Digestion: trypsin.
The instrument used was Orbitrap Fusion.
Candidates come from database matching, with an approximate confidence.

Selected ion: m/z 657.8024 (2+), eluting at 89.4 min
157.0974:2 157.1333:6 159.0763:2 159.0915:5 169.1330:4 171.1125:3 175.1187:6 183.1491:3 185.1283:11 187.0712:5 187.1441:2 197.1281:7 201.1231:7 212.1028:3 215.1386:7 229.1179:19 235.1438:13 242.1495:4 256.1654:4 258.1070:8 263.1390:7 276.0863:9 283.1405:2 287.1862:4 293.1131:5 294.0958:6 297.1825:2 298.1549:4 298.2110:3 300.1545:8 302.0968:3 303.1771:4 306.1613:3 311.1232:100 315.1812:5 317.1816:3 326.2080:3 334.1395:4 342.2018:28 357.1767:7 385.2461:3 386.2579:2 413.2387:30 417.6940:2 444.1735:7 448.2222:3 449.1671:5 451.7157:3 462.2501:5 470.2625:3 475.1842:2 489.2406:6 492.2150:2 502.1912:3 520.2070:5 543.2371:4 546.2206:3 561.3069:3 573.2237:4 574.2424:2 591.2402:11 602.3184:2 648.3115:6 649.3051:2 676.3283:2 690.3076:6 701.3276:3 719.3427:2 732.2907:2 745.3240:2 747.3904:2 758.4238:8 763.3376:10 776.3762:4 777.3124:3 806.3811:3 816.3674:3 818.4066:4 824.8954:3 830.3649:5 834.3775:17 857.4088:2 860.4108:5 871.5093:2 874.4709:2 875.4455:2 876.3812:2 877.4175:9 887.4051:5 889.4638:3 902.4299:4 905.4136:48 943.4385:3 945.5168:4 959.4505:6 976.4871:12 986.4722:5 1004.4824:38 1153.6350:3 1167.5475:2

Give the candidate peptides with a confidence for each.
KWFGEDAAVYE
Match confidence: 99%

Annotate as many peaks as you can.
159.0915 is imm(W), 242.1495 is internal-AAV, 258.1070 is internal-DAA, 287.1862 is a(2), 293.1131 is y(2)-18, 298.1549 is b(2)-17, 302.0968 is internal-GED, 311.1232 is y(2), 315.1812 is b(2), 334.1395 is internal-FGE, 357.1767 is internal-DAAV, 417.6940 is b(7)^2, 449.1671 is internal-FGED, 462.2501 is b(3), 648.3115 is b(5), 745.3240 is b(6)-18, 763.3376 is b(6), 806.3811 is a(7), 816.3674 is b(7)-18, 834.3775 is b(7), 877.4175 is a(8), 887.4051 is b(8)-18, 905.4136 is b(8), 976.4871 is a(9), 986.4722 is b(9)-18, 1004.4824 is b(9), 1167.5475 is b(10)

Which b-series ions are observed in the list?
b2, b3, b5, b6, b7, b8, b9 and b10.

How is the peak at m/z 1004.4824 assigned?
For m/z 1004.4824, the assignment is b(9): the first 9 residues (KWFGEDAAV), charge 1+.